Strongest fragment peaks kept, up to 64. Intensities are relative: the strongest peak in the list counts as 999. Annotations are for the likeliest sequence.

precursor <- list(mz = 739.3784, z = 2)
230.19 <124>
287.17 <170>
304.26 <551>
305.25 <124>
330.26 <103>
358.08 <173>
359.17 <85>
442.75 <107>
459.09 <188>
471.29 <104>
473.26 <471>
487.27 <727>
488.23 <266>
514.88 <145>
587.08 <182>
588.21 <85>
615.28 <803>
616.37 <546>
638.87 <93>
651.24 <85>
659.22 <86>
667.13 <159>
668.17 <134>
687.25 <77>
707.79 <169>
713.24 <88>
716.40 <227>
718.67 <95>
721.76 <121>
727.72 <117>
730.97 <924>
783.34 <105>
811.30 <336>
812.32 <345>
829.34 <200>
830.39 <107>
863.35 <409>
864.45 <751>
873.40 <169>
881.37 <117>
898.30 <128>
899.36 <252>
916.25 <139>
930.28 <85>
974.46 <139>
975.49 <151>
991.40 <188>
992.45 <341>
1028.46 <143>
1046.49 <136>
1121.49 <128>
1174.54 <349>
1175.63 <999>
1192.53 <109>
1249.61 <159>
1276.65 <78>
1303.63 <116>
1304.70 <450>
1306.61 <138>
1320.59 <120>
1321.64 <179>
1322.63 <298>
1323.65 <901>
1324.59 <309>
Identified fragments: 304.26 [y2 +ER], 667.13 [y5 +SFE], 863.35 [y7 +PV], 991.40 [y8 +Q], 287.17 [b1 +(tmt)-G], 358.08 [b2 +A], 487.27 [b3 +E], 615.28 [b4 +Q], 811.30 [b6 +PV], 898.30 [b7 +S], 1174.54 [b9 +FE], 1303.63 [b10 +E], 974.46 [y8-NH3], 881.37 [b7-NH3], 1028.46 [b8-NH3], 330.26 [a2], 488.23 [b3 13C]
Rank 1: (tmt)-GAEQPVSFEER
Certainty: secure
Bonds covered: 8 of 10
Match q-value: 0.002

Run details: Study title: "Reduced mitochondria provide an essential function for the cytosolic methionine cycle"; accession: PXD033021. The origin of the sample is Paratrimastix pyriformis. The sample: material: cells; tmt channels: differential centrifugation subcellular fractions (LOPIT). Peptides were generated by digestion with trypsin. Setup: Orbitrap Fusion, CID. Low-resolution MS/MS; allow 0.5 m/z on fragment masses.